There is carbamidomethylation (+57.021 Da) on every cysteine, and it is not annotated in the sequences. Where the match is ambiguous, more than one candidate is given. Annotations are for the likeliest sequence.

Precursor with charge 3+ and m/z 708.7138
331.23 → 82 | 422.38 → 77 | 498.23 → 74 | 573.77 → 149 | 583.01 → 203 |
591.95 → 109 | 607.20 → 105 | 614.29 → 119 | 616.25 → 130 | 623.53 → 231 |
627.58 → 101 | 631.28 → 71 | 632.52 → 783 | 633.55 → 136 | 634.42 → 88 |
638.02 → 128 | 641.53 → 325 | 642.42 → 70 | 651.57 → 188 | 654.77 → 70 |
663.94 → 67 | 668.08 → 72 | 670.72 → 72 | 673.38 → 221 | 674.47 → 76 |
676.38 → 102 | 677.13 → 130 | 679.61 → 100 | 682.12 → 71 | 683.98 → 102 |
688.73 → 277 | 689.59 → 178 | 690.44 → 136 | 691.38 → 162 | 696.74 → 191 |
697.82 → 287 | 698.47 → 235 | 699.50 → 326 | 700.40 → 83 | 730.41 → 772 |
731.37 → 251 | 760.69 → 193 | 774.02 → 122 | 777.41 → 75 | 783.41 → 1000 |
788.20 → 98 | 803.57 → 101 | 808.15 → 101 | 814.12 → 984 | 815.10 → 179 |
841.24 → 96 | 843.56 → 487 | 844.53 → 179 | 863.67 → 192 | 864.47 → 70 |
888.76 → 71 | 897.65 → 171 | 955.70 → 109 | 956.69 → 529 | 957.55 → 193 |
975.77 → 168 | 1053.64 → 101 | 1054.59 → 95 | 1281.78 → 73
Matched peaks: 331.23 [y3 +GVR], 673.38 [y6 +NDL], 730.41 [y7 +G], 843.56 [y8 +L], 422.38 [y8^2], 638.02 [y13^2], 955.70 [y19^2], 591.95 [b12^2], 1281.78 [b13 +V], 641.53 [b13^2], 783.41 [b16^2 +LGN], 841.24 [b17^2 +D], 897.65 [b18^2 +L], 975.77 [b20^2 +GV], 583.01 [b12-H2O^2], 632.52 [b13-H2O^2], 674.47 [y6 isotope], 731.37 [y7 isotope], 844.53 [y8 isotope]
Shortlist:
- LTVVQTAHGTSSVLGNDLGVR (prob. 99%)
Mods: none | Molecular formula: C90H154N28O31 | Theoretical neutral mass: 2123.1335 Da | Intensity explained: 42% | Species: Chlamydomonas reinhardtii | Observed mass: 2123.120 Da | Order not fixed by the main ion series: L1-T2, V3-H8, G9-S12, G19-V20

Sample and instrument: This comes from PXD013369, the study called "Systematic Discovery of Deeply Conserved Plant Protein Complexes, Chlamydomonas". In terms of species, the sample is from Chlamydomonas reinhardtii. Co-fractionation mass spectrometry (CF-MS) of Chlamydomonas reinhardtii native protein extracts, used to find conserved plant protein complexes. Whole-organism extract of strain UTEX 90 was separated by size exclusion and by ion exchange chromatography. An attempted nuclear extract of the cell-wall-less strain UTEX 2337 was separated by size exclusion. Each fraction was analysed by LC-MS/MS. The sample: run type: fraction series; strain: UTEX 2337 (cell wall-less); material: whole cells; extract: nuclear extract (CelLytic PN kit); method: size exclusion fractionation (BioSep-SEC-s4000), Orbitrap Fusion; fraction: 34. The enzyme used for digestion was trypsin. Fragment tolerance: 0.5 m/z.